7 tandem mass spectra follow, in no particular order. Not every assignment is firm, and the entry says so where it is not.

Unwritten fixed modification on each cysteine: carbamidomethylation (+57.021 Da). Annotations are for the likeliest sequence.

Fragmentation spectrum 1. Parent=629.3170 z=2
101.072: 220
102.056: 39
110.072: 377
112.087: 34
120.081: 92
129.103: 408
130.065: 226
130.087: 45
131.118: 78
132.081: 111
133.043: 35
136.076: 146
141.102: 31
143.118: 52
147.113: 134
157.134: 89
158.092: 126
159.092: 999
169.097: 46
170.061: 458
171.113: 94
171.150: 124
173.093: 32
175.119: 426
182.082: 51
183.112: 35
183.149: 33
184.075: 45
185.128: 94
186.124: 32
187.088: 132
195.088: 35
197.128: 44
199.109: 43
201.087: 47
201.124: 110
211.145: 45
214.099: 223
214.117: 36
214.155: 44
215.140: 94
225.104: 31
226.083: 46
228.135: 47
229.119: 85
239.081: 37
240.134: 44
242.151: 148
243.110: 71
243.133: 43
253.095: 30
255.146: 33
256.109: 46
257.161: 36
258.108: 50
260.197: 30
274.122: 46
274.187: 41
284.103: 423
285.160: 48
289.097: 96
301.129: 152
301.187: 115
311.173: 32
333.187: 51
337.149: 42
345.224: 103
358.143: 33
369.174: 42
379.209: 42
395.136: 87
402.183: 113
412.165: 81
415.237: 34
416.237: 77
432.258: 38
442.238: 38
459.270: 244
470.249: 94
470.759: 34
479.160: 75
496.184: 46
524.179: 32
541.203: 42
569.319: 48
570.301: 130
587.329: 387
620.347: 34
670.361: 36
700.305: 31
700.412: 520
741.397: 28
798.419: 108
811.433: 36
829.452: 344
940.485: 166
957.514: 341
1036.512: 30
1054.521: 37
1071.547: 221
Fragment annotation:
mz,ion
175.119,y1 +R
274.187,y2 +V
345.224,y3 +A
459.270,y4 +N
587.329,y5 +Q
700.412,y6 +I
829.452,y7 +E
415.237,y7^2
957.514,y8 +Q
1071.547,y9 +N
301.129,b2 +WN
158.092,y1-17
257.161,y2-17
442.238,y4-17
570.301,y5-17
811.433,y7-18
940.485,y8-17
470.249,y8-18^2
1054.521,y9-17
284.103,b2-17
412.165,b3-17
541.203,b4-17
143.118,int(AV-28)
171.113,int(AV)
214.155,int(IQ-28)
215.140,int(EI-28)
242.151,int(IQ)
243.110,int(NQ)
243.133,int(EI)
258.108,int(QE)
101.072,imm. Q
102.056,imm. E
112.087,imm. R-17
159.092,imm. W
First choice: WNQEIQNAVR
Confidence: 99%
Not ruled out: none in contention
PTMs: none | Molecular formula: C54H84N18O17 | Share of listed intensity explained: 53% | Bonds covered: 9 of 9 | Protein's organism: Neurospora crassa | Precursor neutral mass: 1256.619 Da

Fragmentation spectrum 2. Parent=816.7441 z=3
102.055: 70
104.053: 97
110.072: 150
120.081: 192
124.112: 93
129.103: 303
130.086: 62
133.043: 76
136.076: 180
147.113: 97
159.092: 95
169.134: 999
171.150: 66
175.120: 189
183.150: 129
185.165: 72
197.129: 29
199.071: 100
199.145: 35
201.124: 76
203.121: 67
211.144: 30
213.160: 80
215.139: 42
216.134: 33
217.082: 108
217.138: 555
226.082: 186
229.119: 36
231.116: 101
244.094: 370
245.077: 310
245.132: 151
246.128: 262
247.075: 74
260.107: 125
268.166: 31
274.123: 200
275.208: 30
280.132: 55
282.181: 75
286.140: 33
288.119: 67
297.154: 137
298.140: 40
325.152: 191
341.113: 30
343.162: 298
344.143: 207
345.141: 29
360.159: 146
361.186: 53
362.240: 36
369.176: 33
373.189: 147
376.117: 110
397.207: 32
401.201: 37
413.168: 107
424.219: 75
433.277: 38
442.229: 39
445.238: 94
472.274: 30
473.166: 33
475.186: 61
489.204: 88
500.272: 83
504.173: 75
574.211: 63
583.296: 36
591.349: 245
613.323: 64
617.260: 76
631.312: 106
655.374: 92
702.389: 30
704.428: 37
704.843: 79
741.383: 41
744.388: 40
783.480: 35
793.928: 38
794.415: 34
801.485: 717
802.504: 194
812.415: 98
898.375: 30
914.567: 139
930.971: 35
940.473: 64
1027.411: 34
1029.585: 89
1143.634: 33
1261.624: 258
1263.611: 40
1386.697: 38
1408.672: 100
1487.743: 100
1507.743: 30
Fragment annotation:
mz,ion
175.120,y1 +R
613.323,y5
741.383,y7 +GA
812.415,y8 +A
940.473,y9 +Q
1261.624,y12 +PSH
631.312,y12^2
1408.672,y13 +F
704.843,y13^2
1507.743,y14 +V
244.094,b2 +EN
343.162,b3 +V
442.229,b4 +V
226.082,b2-18
325.152,b3-18
424.219,b4-18
102.055,a1
286.140,int(VAD)
288.119,int(ADT)
373.189,int(AGIM)
401.201,int(ADTL)
104.053,imm. M
110.072,imm. H
120.081,imm. F
First choice: ENVVVADTLVFPSHQAGAGIMHR
Confidence: 90%
Not ruled out: none in contention
PTMs: none | Molecular formula: C107H170N32O32S | Share of listed intensity explained: 26% | Bonds covered: 11 of 22 | Protein's organism: Neurospora crassa | Precursor neutral mass: 2447.210 Da
Another precursor seems to contribute: LMDEVCIVTDQNDLPIGTASKK/3 at m/z 816.41, with y1 147.113, b2 245.132, y2 275.208, b3 360.159, y3 362.240, y4 433.277, b4 489.204, y6 591.349, y7 704.428, y8 801.485, y9 914.567, y11 1143.634

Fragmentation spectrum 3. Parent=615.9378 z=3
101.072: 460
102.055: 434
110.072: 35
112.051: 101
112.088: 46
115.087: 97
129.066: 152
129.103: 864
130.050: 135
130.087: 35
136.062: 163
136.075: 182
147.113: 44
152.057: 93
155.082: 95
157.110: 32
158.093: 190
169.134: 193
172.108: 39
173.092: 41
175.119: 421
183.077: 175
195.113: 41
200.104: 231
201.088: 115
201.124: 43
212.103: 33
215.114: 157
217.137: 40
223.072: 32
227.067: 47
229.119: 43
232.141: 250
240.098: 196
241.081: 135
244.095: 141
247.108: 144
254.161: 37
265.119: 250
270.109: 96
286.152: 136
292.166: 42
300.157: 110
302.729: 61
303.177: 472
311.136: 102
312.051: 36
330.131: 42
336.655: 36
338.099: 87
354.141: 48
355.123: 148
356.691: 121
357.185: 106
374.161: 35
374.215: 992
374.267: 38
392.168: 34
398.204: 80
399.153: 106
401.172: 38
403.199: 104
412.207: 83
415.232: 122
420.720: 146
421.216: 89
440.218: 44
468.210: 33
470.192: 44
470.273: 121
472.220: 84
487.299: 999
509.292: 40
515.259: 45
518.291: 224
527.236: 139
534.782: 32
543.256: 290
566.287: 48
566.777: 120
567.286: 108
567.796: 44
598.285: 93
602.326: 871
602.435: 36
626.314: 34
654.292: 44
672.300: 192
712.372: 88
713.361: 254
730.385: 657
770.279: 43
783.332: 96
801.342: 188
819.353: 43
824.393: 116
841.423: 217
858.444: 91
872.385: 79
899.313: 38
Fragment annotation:
mz,ion
175.119,y1 +R
232.141,y2 +G
303.177,y3 +A
374.215,y4 +A
487.299,y5 +L
602.326,y6 +D
730.385,y7 +Q
858.444,y8 +Q
157.110,y1-18
158.093,y1-17
215.114,y2-17
286.152,y3-17
357.185,y4-17
470.273,y5-17
712.372,y7-18
713.361,y7-17
356.691,y7-18^2
841.423,y8-17
420.720,y8-18^2
403.199,b3-18
770.279,b6-18
819.353,b7-98
899.313,b7-18
102.055,a1
265.119,a2
129.066,int(AG)
172.108,int(AQ-28)
173.092,int(AE-28)
183.077,int(AE-18)
200.104,int(AQ)
201.088,int(AE)
201.124,int(DL-28)
229.119,int(DL)
244.095,int(QD)
292.166,int(YK)
300.157,int(DLA)
330.131,int(AEE)
101.072,imm. Q
112.088,imm. R-17
136.075,imm. Y
First choice: EYKS[+79.9663]AEEAQQDLAAGR
Confidence: 99%
Not ruled out: none in contention
PTMs: phosphorylation on S4 | Molecular formula: C73H117N22O32P | Share of listed intensity explained: 60% | Bonds covered: 8 of 15 | Protein's organism: Neurospora crassa | Precursor neutral mass: 1844.792 Da

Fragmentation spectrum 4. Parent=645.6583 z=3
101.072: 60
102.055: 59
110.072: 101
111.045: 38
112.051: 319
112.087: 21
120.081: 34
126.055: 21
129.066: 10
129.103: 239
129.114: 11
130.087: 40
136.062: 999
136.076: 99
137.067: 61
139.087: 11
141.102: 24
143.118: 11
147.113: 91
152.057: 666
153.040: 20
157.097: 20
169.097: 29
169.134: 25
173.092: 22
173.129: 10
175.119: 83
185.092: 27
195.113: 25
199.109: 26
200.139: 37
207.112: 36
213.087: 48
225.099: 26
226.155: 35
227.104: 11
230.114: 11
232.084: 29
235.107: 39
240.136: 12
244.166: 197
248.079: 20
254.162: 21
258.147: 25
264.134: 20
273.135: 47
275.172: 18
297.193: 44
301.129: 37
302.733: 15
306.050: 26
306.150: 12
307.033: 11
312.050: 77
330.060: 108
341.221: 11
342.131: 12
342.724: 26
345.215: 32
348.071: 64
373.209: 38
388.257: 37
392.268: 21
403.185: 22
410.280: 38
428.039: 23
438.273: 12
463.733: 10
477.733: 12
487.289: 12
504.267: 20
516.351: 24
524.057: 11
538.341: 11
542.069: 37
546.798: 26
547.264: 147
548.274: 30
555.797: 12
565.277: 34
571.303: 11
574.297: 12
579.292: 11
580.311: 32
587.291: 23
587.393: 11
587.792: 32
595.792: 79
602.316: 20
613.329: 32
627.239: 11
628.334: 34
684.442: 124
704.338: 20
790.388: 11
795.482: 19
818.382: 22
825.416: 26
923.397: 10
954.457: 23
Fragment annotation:
mz,ion
147.113,y1 +K
275.172,y2 +Q
388.257,y3 +L
516.351,y4 +K
587.393,y5 +A
684.442,y6 +P
342.724,y6^2
200.139,b2 +KA
487.289,b5 +STV
923.397,b9
129.103,y1-18
130.087,y1-17
258.147,y2-17
795.482,y7-17
555.797,y10-17^2
613.329,b7-98
825.416,b9-98
954.457,b10-98
477.733,b10-98^2
101.072,imm. Q
102.055,imm. E
First choice: KASTVGS[+79.9663]PDEAQPAKLQK
Confidence: 85%
Not ruled out: none in contention
PTMs: phosphorylation on S7 | Molecular formula: C79H136N23O31P | Share of listed intensity explained: 17% | Bonds covered: 9 of 17 | Protein's organism: Neurospora crassa | Precursor neutral mass: 1933.953 Da

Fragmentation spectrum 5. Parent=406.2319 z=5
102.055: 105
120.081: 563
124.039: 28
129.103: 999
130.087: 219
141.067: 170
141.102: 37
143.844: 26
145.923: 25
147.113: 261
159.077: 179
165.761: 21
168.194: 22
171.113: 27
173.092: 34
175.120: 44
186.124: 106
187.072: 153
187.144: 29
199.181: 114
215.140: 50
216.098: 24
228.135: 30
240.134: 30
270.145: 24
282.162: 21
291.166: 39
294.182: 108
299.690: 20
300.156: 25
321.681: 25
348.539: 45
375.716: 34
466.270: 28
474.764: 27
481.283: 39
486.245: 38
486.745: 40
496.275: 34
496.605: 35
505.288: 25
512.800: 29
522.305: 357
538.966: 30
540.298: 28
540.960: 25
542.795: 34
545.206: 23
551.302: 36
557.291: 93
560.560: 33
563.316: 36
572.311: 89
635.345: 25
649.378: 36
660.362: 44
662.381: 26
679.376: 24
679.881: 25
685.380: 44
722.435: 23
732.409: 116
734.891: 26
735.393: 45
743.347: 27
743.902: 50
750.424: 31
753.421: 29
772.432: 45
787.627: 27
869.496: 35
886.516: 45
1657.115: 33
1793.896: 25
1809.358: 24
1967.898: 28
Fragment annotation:
mz,ion
147.113,y1 +K
294.182,y2 +F
466.270,y4 +AT
563.316,y5 +P
282.162,y5^2
662.381,y6 +V
522.305,y9^2 +PQR
348.539,y9^3
679.376,y12^2 +EGK
743.902,y13^2 +E
496.275,y13^3
538.966,y14^3 +K
171.113,b2 +LG
300.156,b3 +E
129.103,y1-18
130.087,y1-17
734.891,y13-18^2
735.393,y13-17^2
772.432,b14-18^2
270.145,int(PAT)
649.378,int(PQRVPA)
102.055,imm. E
120.081,imm. F
496.605,y13^3 iso1
679.881,y12^2 iso1
First choice: LGEIKEEGKPQRVPATFK
Confidence: 99%
Not ruled out: none in contention
PTMs: none | Molecular formula: C91H151N25O27 | Share of listed intensity explained: 58% | Bonds covered: 11 of 17 | Protein's organism: Neurospora crassa | Precursor neutral mass: 2026.123 Da

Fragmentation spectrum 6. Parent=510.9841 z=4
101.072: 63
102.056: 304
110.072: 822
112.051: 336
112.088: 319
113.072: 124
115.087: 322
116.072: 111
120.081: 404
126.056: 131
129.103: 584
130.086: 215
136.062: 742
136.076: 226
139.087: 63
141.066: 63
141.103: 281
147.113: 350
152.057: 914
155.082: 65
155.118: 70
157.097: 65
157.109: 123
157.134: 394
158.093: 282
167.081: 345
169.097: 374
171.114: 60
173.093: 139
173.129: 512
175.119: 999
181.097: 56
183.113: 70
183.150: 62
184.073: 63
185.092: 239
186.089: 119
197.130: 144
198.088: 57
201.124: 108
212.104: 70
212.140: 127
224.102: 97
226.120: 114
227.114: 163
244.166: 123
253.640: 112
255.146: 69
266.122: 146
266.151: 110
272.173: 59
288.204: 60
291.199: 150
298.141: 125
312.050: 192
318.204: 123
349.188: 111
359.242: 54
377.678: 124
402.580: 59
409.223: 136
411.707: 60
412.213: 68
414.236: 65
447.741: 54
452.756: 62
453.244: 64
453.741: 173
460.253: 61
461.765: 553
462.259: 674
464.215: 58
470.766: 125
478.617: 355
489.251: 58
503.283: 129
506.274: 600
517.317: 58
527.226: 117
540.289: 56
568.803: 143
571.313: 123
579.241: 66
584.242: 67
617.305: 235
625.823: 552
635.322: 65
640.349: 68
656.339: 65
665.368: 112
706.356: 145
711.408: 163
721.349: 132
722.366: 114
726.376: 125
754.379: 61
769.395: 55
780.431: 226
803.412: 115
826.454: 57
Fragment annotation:
mz,ion
175.119,y1 +R
409.223,y3 +SF
506.274,y4 +P
253.640,y4^2
635.322,y5 +E
706.356,y6 +A
803.412,y7 +P
185.092,b4^3
527.226,b9^2
584.242,b10^2 +N
157.109,y1-18
158.093,y1-17
489.251,y4-17
617.305,y5-18
769.395,b7-98
102.056,imm. E
112.088,imm. R-17
120.081,imm. F
First choice: RKS[+79.9663]TAENADNAPAEPSFR
Confidence: 60%
Not ruled out: RKST[+79.9663]AENADNAPAEPSFR (confidence 35%)
Positional isomers that this scan does not fully resolve.
Protein's organism: Neurospora crassa | Precursor neutral mass: 2039.907 Da

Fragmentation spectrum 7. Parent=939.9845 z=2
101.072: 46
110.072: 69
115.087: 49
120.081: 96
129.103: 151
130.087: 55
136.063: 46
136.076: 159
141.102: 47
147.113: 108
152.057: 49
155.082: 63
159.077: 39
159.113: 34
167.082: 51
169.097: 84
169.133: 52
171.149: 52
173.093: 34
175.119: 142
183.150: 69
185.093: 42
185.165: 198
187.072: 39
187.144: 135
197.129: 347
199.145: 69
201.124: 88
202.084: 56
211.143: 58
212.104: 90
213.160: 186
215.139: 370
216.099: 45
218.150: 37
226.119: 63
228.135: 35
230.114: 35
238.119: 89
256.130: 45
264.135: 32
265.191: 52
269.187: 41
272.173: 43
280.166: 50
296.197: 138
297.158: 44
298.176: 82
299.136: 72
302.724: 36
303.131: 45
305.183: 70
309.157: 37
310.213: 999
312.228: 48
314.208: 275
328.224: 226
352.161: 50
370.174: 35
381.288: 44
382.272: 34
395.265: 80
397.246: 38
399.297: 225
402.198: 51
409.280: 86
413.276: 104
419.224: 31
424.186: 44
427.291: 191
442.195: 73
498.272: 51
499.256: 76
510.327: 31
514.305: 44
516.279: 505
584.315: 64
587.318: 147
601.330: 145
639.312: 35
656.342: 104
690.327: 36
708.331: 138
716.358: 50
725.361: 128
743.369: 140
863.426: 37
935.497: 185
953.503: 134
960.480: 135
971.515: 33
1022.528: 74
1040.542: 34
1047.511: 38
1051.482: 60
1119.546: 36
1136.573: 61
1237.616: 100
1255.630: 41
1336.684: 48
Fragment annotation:
mz,ion
147.113,y1 +K
218.150,y2 +A
305.183,y3 +S
419.224,y4 +N
516.279,y5 +P
587.318,y6 +A
1051.482,y10
215.139,b2 +LT
328.224,b3 +L
427.291,b4 +V
129.103,y1-18
130.087,y1-17
201.124,y2-17
402.198,y4-17
498.272,y5-18
499.256,y5-17
656.342,y7-98
743.369,y8-98
953.503,y10-98
1040.542,y11-98
1255.630,y13-98
197.129,b2-18
310.213,b3-18
409.280,b4-18
187.144,a2
399.297,a4
141.102,int(AP-28)
159.077,int(SA)
167.082,int(SP-18)
169.097,int(AP)
171.149,int(VV-28)
183.150,int(PL-28)
185.093,int(SP)
185.165,int(LV-28)
199.145,int(VV)
202.084,int(NS)
211.143,int(PL)
212.104,int(PN)
213.160,int(LV)
216.099,int(TN)
280.166,int(SPL-18)
296.197,int(TLV-18)
298.176,int(SPL)
299.136,int(NSP)
303.131,int(TNS)
312.228,int(LVV)
314.208,int(TLV)
370.174,int(APNS)
413.276,int(TLVV)
First choice: LTLVVTNSPLSS[+79.9663]APNSAK
Confidence: 80%
Not ruled out: LTLVVTNSPLS[+79.9663]SAPNSAK (confidence 15%)
Positional isomers that this scan does not fully resolve.
Protein's organism: Neurospora crassa | Precursor neutral mass: 1877.954 Da

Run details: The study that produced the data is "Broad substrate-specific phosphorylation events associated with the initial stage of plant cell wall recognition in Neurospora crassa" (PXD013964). This one is from Neurospora crassa. Peptides were produced with trypsin as the protease. The data come from Q Exactive.